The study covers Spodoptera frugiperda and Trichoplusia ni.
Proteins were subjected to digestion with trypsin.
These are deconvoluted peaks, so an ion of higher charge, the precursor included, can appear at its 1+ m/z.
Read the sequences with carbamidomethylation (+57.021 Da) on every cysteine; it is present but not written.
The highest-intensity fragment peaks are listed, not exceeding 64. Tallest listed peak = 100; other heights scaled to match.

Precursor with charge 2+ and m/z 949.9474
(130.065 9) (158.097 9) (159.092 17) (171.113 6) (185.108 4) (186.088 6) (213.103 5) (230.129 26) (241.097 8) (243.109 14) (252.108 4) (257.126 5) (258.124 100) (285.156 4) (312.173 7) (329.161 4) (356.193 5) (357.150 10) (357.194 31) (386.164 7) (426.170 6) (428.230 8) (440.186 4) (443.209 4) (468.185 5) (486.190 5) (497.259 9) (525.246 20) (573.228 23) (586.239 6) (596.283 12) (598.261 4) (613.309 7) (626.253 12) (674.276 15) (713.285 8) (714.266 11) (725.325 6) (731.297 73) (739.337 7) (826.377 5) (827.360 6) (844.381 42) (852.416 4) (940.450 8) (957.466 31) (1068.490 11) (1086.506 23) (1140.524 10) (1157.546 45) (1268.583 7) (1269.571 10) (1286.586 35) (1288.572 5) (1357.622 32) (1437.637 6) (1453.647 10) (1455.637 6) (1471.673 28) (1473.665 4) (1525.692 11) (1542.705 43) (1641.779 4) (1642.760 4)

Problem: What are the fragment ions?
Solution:
243.109: y2+
357.150: y3+
486.190: y4+
573.228: y5+
674.276: y6+
731.297: y7+
844.381: y8+
957.466: y9+
1086.506: y10+
1157.546: y11+
1286.586: y12+
1357.622: y13+
1471.673: y14+
1542.705: y15+
1641.779: y16+
258.124: b2+
357.194: b3+
428.230: b4+
613.309: b6+
468.185: y4-H2O+
713.285: y7-H2O+
714.266: y7-NH3+
826.377: y8-H2O+
827.360: y8-NH3+
1068.490: y10-H2O+
1140.524: y11-NH3+
1268.583: y12-H2O+
1269.571: y12-NH3+
1453.647: y14-H2O+
525.246: b5-NH3+
596.283: b6-NH3+
725.325: b7-NH3+
230.129: a2+
171.113: internal AV
186.088: internal AN
252.108: internal NH
257.126: internal ANA
285.156: internal VAN
356.193: internal AVAN
386.164: internal ANAE
159.092: W immonium

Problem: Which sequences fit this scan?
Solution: WAVANAEAELLGTSENHS (high)